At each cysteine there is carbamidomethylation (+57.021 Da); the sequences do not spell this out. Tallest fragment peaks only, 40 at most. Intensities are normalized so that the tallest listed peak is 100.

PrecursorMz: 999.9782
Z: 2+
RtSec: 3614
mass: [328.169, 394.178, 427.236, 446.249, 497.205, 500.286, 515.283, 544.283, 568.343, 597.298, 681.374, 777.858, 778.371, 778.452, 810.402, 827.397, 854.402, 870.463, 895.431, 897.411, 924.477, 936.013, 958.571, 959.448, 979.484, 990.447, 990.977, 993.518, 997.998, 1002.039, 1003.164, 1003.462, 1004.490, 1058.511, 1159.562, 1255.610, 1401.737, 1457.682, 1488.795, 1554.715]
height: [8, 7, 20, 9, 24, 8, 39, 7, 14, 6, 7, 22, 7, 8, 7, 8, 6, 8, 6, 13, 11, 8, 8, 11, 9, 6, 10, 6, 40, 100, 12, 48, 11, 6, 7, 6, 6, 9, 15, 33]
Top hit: LMTVPSDSTSGSAGN[Deamidated]WLFK, probability 45%
Annotation:
- 1554.72: y15
- 777.86: y15 2+
- 427.24: b4-H2O
- 990.98: prec-H2O 2+
- 1457.68: y14
- 328.17: b3-H2O
- 827.40: y16 2+
- 1255.61: y12

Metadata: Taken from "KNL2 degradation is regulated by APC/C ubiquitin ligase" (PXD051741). The biological material was derived from Arabidopsis thaliana. Experimental condition: extract: IgG bead affinity purification, in-gel tryptic digest. Cleaved with trypsin. The peptides were measured on maXis.